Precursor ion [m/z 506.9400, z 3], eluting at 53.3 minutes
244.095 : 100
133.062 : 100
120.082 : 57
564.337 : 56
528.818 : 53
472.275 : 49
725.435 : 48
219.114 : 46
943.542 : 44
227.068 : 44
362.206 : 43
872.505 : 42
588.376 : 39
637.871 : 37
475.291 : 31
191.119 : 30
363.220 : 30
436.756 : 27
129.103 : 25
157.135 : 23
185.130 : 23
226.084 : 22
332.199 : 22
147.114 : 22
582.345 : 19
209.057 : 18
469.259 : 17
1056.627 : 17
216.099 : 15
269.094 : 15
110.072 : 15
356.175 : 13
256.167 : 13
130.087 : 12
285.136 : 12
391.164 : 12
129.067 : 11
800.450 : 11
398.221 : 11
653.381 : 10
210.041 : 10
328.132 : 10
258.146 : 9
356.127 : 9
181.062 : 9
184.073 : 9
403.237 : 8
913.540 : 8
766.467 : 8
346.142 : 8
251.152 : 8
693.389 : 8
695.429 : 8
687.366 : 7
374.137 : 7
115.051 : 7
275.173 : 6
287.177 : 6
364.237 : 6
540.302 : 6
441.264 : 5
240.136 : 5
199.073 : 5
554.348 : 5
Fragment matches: 110.07 is imm(H), 120.08 is imm(F), 129.10 is y1-H2O, 130.09 is y1-NH3, 147.11 is y1, 157.14 is internal AL-CO, 185.13 is internal AL, 191.12 is internal FA-CO, 216.10 is a2, 219.11 is internal FA, 226.08 is b2-H2O, 227.07 is b2-NH3, 244.10 is b2, 251.15 is internal HL, 256.17 is internal ALA, 258.15 is y2-NH3, 275.17 is y2, 285.14 is internal FH, 332.20 is internal FAL, 356.18 is internal AFH, 362.21 is y3, 363.22 is y6++, 364.24 is internal HLI, 374.14 is b3-NH3, 391.16 is b3, 398.22 is internal FHL, 403.24 is internal FALA, 436.76 is y7++, 469.26 is internal LAFH, 472.28 is y8++, 475.29 is y4, 528.82 is y9++, 564.34 is y10++, 588.38 is y5, 637.87 is y11++, 693.39 is y12-NH3++, 725.44 is y6, 872.51 is y7, 943.54 is y8, 1056.63 is y9
Sequence: DQFALAFHLISQK picked at isotope +1
Chance of being right: 0.90
Not ruled out: n/a
Monoisotopic mass: 1516.8038 Da | From protein: Epidermal growth factor receptor substrate 15 (EPS15, P42566) | Position in protein: 280-292 | Neutral mass: 1517.798 Da (M+1 peak) | Stretches of unproven order: D1-Q2

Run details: Organism: Homo sapiens. Digest: trypsin. Ion dissociation was performed by HCD.